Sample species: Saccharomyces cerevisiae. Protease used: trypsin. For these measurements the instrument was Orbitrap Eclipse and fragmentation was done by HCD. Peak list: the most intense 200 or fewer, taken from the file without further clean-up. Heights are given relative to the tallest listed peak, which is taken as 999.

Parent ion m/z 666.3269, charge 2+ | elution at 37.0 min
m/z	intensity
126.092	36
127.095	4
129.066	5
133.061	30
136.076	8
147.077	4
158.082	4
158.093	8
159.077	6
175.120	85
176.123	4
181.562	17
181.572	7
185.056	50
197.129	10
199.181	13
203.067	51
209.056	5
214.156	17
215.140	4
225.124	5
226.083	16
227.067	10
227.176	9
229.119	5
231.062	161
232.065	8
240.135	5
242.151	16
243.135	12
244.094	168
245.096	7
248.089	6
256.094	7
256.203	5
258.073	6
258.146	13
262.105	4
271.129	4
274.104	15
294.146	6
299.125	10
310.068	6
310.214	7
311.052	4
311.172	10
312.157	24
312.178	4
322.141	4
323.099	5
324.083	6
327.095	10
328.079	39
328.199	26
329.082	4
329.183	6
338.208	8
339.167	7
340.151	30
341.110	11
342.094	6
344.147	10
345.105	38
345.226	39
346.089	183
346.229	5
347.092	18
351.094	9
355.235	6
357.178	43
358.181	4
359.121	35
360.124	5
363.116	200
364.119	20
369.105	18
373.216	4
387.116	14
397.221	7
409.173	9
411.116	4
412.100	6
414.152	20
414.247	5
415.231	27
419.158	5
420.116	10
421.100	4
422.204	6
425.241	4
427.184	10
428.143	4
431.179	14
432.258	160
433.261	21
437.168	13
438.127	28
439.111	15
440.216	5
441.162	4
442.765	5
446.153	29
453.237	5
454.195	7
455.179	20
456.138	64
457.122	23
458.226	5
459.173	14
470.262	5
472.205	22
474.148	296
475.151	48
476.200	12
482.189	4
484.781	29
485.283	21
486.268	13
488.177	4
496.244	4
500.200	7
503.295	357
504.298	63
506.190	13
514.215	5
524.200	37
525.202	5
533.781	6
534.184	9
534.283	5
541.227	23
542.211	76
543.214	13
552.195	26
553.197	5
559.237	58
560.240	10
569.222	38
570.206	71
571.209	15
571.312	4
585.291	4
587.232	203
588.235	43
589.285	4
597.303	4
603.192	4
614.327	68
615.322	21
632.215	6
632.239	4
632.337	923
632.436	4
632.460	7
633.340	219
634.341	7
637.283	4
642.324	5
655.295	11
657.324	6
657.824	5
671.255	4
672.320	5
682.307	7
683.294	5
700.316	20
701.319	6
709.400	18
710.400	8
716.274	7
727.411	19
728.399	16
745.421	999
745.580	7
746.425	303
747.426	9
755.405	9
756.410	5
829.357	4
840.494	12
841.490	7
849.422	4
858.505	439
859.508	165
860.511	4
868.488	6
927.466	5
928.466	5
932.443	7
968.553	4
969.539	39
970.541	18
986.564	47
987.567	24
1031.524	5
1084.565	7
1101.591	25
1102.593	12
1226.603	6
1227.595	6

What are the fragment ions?
y1 = 175.120; y2 = 345.226; y3 = 432.258; y4 = 503.295; y5 = 632.337; y6 = 745.421; y6(2+) = 373.216; y7 = 858.505; y8 = 986.564; y9 = 1101.591; b2 = 231.062; b3 = 346.089; b4 = 474.148; b5 = 587.232; b6 = 700.316; b7 = 829.357; y1-17 = 158.093; y2-17 = 328.199; y3-18 = 414.247; y3-17 = 415.231; y4-18 = 485.283; y4-17 = 486.268; y5-18 = 614.327; y6-18 = 727.411; y6-17 = 728.399; y7-18 = 840.494; y8-18 = 968.553; y8-17 = 969.539; y8-18(2+) = 484.781; y9-17 = 1084.565; b3-18 = 328.079; b4-18 = 456.138; b4-17 = 457.122; b5-18 = 569.222; b5-17 = 570.206; b6-18 = 682.307; b6-17 = 683.294; a2 = 203.067; a4 = 446.153; a5 = 559.237; a6 = 672.320; precursor-18(2+) = 657.324; int(AS) = 159.077; int(LI-28) = 199.181; int(QL-28) = 214.156; int(IE-28) = 215.140; int(IE-18) = 225.124; int(LI) = 227.176; int(SK[+42.0106]-18) = 240.135; int(QL) = 242.151; int(IE) = 243.135; int(DQ) = 244.094; int(SK[+42.0106]) = 258.146; int(ASK[+42.0106]-18) = 311.172; int(ASK[+42.0106]) = 329.183; int(QLI) = 355.235; int(DQL) = 357.178; int(DDQ) = 359.121; int(EASK[+42.0106]) = 458.226; int(DQLI) = 470.262; int(DDQL) = 472.205; imm(K(ac)-17) = 126.092; imm(K(ac)-17) M+1 = 127.095; y1 M+1 = 176.123; b2 M+1 = 232.065; int(DQ) M+1 = 245.096; int(ASK[+42.0106]-18) M+1 = 312.178; b3-18 M+1 = 329.082; y2 M+1 = 346.229; b3 M+1 = 347.092; int(DQL) M+1 = 358.181; int(DDQ) M+1 = 360.124; y3 M+1 = 433.261; b4 M+1 = 475.151; y4 M+1 = 504.298; a5 M+1 = 560.240; b5-17 M+1 = 571.209; b5 M+1 = 588.235; y5 M+1 = 633.340; y5 M+2 = 634.341; precursor-18(2+) M+1 = 657.824; b6 M+1 = 701.319; y6 M+1 = 746.425; y6 M+2 = 747.426; y7 M+1 = 859.508; y7 M+2 = 860.511; y8-17 M+1 = 970.541; y8 M+1 = 987.567; y9 M+1 = 1102.593

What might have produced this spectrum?
DDDQLIEASK[+42.0106]R
Assignment confidence: 99%

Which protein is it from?
Aromatic amino acid aminotransferase 2 (ARO9, P38840), residues 489 to 499.